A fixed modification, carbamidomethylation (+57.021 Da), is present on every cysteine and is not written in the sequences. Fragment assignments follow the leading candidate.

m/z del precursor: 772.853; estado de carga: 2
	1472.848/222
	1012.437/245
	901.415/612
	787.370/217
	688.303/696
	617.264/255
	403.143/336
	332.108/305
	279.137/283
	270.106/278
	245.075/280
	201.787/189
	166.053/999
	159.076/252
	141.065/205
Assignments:
141.065 → b(2)-H2O
159.076 → b(2)
166.053 → y(1)
245.075 → internal ED
270.106 → b(3)-H2O
279.137 → y(2)
332.108 → internal SED
403.143 → b(4)
617.264 → y(5)
688.303 → y(6)
787.370 → y(7)
901.415 → y(8)
1012.437 → y(9)-NH3
Top candidate: ASEDLQNVAHNSLM[Oxidation], probability 99%
Mods: oxidation on M14 | Explained intensity: 92% | Cleavage: one end was not made by the enzyme

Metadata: Enzymatic digestion was performed using trypsin. Acquisition was done on Q Exactive Plus.